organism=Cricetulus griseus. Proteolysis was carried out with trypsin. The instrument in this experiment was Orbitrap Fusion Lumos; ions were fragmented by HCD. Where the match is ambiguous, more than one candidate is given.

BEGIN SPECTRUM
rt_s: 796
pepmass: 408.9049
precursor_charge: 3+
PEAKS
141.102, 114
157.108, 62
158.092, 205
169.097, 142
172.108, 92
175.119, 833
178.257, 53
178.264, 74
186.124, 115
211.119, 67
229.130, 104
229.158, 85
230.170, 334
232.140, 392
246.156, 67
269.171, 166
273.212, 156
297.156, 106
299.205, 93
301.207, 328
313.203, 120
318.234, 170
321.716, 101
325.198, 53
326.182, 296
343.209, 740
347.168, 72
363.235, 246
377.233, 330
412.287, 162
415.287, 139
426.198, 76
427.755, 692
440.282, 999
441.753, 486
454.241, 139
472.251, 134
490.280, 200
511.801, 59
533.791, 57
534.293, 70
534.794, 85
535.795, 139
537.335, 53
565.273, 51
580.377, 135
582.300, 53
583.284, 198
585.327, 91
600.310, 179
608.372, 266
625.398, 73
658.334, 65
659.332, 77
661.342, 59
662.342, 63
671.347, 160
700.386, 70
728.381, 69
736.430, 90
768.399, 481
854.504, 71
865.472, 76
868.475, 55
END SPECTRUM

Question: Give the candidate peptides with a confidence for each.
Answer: {"(+229.16)-ARPAQEPAR": "confident, 99%"}

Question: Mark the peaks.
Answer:
int(PA-28)	141.102
y1-18	157.108
y1-17	158.092
int(PA)	169.097
y3^2	172.108
y1	175.119
y2-17	229.130
b2^2	229.158
intact tag	230.170
y2	246.156
b3-17^2	269.171
a1	273.212
int(PAQ)	297.156
b1	301.207
b4^2	313.203
y3-18	325.198
y3-17	326.182
y3	343.209
b5^2	377.233
int(PAQE)	426.198
b2-17	440.282
b6^2	441.753
y4-18	454.241
y4	472.251
b7^2	490.280
b3-17	537.335
y5-18	582.300
y5-17	583.284
y5	600.310
b4-17	608.372
b4	625.398
y6	671.347
b5-17	736.430
y7	768.399
b6-17	865.472

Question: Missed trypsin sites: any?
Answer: The peptide contains none.

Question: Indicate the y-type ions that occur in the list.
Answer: y1, y2, y3, y4, y5, y6 and y7.

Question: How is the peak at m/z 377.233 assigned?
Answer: m/z: 377.233 | Ion: b5^2 | Description: the first 5 residues (ARPAQ), charge 2+

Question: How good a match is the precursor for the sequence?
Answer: A theoretical m/z of 408.9052 puts the error at -0.7 ppm.